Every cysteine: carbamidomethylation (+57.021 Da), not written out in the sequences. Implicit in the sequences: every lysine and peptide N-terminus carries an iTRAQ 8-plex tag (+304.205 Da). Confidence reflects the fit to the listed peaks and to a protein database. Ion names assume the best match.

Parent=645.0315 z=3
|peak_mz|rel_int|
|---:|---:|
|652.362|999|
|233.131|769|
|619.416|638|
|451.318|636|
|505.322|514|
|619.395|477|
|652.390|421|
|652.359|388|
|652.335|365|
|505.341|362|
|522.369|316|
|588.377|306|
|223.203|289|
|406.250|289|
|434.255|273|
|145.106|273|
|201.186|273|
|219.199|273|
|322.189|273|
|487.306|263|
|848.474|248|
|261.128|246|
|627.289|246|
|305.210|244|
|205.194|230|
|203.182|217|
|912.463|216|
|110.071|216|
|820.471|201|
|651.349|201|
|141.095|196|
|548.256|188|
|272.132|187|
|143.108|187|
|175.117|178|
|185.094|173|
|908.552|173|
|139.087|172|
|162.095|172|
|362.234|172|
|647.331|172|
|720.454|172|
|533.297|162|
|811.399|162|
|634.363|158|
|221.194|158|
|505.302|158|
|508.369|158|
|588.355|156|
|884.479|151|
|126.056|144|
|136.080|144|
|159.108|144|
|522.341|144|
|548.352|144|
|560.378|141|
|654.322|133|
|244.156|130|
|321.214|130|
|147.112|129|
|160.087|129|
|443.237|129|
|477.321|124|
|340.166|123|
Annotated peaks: 451.318 = y1 | 619.416 = y3 | 720.454 = y4 | 908.552 = y6 | 505.322 = b2 | 652.362 = b3 | 912.463 = b5 | 634.363 = b3-H2O | 884.479 = a5 | 305.210 = whole tag
Suggested sequence: TVM[Oxidation]PYISTTPAK
Certainty: 0.99
Calculated mass: 1932.0852 Da | Matched intensity: 24% | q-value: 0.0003 | Protein's organism: Felis catus | Observed mass: 1932.073 Da | Order not shown by the fragments: T1-V2, P4-Y5, S7-T8, P10-A11

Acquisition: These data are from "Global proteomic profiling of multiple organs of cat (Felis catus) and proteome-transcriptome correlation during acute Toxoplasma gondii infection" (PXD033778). The material is from Felis catus. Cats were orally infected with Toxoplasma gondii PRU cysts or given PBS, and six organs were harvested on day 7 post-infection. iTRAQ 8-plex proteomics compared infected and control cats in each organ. Sample conditions: time: 7 days post-infection. Protease: trypsin. MS used: TripleTOF 5600.